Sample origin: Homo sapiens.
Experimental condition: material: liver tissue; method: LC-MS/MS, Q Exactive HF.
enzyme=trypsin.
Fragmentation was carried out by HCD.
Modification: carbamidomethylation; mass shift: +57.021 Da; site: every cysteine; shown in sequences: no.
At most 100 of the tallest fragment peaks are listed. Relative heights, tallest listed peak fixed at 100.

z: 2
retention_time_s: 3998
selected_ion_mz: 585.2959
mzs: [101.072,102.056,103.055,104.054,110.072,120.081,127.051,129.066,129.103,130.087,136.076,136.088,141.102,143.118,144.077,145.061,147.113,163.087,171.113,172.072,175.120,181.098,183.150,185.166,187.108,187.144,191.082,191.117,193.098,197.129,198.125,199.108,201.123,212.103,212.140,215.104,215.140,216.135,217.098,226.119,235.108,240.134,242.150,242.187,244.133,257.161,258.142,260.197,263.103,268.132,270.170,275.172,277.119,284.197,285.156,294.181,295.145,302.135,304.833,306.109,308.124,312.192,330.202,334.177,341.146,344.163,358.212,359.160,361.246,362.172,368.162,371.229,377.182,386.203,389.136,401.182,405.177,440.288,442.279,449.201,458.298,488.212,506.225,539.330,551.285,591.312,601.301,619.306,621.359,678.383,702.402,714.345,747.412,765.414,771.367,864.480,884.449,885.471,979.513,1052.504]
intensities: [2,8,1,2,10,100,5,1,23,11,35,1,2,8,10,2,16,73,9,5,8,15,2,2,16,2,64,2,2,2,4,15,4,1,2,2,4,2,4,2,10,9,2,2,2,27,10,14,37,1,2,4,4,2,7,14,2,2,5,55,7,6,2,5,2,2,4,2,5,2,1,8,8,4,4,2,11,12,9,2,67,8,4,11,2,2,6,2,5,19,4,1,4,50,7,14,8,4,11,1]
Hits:
- (+43.01)-FDVSGYPTLK | 50%
- (+43.01)-FDVSGYPTIK | 50%
Interpreted peaks, assuming the first: {"120.081": "F immonium", "127.051": "int(SG-H2O)", "129.103": "y1-H2O", "130.087": "y1-NH3", "136.076": "Y immonium", "145.061": "int(SG)", "147.113": "y1", "163.087": "a1", "171.113": "int(PT-CO)", "181.098": "int(PT-H2O)", "187.108": "int(VS)", "187.144": "int(TL-CO)", "191.082": "b1", "197.129": "int(TL-H2O)", "199.108": "int(PT)", "215.104": "int(DV)", "215.140": "int(TL)", "242.187": "y2-H2O", "260.197": "y2", "294.181": "int(PTL-H2O)", "302.135": "int(DVS)", "306.109": "b2", "308.124": "int(SGY)", "312.192": "int(PTL)", "344.163": "int(YPT-H2O)", "361.246": "y3", "362.172": "int(YPT)", "377.182": "a3", "405.177": "b3", "440.288": "y4-H2O", "458.298": "y4", "621.359": "y5", "678.383": "y6", "747.412": "y7-H2O", "765.414": "y7", "864.480": "y8", "979.513": "y9"}